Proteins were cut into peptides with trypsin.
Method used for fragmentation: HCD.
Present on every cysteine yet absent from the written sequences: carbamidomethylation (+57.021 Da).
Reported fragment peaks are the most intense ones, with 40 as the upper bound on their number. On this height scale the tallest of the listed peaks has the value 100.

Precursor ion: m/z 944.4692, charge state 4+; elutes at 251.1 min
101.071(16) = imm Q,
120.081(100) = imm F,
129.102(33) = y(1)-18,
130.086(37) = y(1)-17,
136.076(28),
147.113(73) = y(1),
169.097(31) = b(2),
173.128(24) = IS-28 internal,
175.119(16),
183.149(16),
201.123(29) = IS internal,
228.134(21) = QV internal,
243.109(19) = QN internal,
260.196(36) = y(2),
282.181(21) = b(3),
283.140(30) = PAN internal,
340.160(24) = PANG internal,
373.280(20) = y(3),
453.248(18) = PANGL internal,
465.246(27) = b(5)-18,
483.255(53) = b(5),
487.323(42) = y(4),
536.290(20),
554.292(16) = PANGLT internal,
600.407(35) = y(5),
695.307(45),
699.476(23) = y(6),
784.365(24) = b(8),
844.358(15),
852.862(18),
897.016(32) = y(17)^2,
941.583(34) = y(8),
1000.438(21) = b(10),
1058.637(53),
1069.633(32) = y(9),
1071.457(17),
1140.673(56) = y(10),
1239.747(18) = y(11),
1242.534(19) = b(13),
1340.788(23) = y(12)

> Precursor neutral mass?
3773.848 Da [(m/z − 1.00728) × 4].

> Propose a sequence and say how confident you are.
{"APISNPGM[Oxidation]SEAGNFGGNSFMPANGLTVAQNQVLNLIK": "confident"}

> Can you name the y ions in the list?
y1, y2, y3, y4, y5, y6, y8, y9, y10, y11, y12 and y17.

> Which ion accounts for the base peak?
The ion observed at m/z 120.081 is imm F. It represents the immonium ion of phenylalanine.

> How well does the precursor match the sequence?
The error is -0.8 ppm relative to the theoretical m/z of 944.4699.

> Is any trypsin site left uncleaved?
No site was missed.